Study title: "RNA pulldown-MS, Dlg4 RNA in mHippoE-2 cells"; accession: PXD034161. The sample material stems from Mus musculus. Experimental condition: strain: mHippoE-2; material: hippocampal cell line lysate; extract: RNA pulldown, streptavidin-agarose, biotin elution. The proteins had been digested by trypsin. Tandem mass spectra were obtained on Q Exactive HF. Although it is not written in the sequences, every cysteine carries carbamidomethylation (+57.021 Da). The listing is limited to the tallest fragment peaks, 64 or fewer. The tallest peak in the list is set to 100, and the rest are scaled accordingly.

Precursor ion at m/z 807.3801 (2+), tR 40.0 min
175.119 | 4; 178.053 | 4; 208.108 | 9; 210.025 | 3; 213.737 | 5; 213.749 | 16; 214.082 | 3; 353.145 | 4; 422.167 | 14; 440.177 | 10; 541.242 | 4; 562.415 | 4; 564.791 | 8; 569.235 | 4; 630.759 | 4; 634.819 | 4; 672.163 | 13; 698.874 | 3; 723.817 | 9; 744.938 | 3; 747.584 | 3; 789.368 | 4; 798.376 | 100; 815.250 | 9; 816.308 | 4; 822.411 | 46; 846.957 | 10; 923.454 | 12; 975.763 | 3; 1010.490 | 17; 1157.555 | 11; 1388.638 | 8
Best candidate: QPSGSFSTPGSATYAR
Certainty: 90%
Not ruled out: nothing close
Mods: none
Precursor error: -1.5 ppm
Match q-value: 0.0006
Peak annotations:
175.119 | 4 = y1; 178.053 | 4 = n/a; 208.108 | 9 = b2-H2O; 210.025 | 3 = n/a; 213.737 | 5 = n/a; 213.749 | 16 = n/a; 214.082 | 3 = n/a; 353.145 | 4 = b4-NH3; 422.167 | 14 = n/a; 440.177 | 10 = b5-NH3; 541.242 | 4 = n/a; 562.415 | 4 = n/a; 564.791 | 8 = n/a; 569.235 | 4 = n/a; 630.759 | 4 = n/a; 634.819 | 4 = n/a; 672.163 | 13 = n/a; 698.874 | 3 = n/a; 723.817 | 9 = n/a; 744.938 | 3 = n/a; 747.584 | 3 = n/a; 789.368 | 4 = n/a; 798.376 | 100 = precursor-H2O++; 815.250 | 9 = n/a; 816.308 | 4 = n/a; 822.411 | 46 = y8; 846.957 | 10 = n/a; 923.454 | 12 = y9; 975.763 | 3 = n/a; 1010.490 | 17 = y10; 1157.555 | 11 = y11; 1388.638 | 8 = y14